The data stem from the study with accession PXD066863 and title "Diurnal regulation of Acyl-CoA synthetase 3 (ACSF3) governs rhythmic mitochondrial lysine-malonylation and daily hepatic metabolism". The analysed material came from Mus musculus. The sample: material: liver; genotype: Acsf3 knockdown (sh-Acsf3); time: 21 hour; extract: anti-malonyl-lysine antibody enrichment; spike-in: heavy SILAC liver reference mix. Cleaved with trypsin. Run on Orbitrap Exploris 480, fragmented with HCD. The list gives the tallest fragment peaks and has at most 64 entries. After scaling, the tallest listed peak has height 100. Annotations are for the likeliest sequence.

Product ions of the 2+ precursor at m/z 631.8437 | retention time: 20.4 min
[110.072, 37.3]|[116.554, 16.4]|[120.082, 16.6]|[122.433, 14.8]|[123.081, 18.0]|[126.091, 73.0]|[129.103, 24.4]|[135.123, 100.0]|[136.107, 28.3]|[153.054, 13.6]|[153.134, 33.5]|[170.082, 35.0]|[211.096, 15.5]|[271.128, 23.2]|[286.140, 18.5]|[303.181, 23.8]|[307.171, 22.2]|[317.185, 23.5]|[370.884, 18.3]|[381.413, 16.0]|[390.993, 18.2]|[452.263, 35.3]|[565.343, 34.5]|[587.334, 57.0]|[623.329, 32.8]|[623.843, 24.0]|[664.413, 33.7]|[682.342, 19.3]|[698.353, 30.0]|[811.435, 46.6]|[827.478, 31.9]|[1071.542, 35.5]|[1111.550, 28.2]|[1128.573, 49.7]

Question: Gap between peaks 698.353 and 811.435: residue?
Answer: Gap: 113.082 | Match: leucine or isoleucine (L/I) | Residue mass: 113.084

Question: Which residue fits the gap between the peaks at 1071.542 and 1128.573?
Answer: Difference 57.031, in line with glycine (G) (residue mass 57.021).

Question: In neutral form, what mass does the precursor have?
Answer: The calculation (m/z − 1.00728) × 2 returns 1261.673 Da.

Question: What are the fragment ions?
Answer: y1 = 153.13, y4 = 452.26, y5 = 565.34, y6 = 664.41, y7 = 827.48, y9 = 1071.54, y10 = 1128.57, b3 = 307.17, b6 = 698.35, b7 = 811.44, y1-H2O = 135.12, y1-NH3 = 136.11, y10-NH3 = 1111.55, precursor-NH3²⁺ = 623.33

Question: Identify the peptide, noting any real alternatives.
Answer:
1. K[+6.0201]GDEYVINGQK[+6.0201]	high, 99%

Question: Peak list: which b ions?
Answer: b3, b6 and b7.

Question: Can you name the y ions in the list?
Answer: y1, y4, y5, y6, y7, y9 and y10.